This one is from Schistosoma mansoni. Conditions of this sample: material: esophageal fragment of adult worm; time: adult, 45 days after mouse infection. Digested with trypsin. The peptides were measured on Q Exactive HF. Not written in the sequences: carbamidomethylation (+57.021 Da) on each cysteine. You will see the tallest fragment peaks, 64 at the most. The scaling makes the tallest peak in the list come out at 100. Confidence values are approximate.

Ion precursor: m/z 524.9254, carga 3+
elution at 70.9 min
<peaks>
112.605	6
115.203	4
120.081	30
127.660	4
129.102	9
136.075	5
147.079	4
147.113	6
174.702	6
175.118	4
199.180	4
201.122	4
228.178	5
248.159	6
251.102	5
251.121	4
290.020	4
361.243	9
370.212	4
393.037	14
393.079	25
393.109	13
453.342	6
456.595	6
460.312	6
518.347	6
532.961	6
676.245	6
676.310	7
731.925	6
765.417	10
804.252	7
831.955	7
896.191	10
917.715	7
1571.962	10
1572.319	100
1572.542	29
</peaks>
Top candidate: MFSAEEISSMVLTK (prob. 90%)
PTMs: none | Chemical formula: C68H113N15O23S2 | Calculated monoisotopic mass: 1571.7575 Da | Share of listed intensity explained: 20% | Residues whose order the peaks leave open: M1-I7, S8-M10
Fragment matches: [(120.081, "F immonium"), (129.102, "y1-H2O"), (147.113, "y1"), (248.159, "y2"), (251.121, "a2"), (361.243, "y3"), (460.312, "y4"), (765.417, "y7")]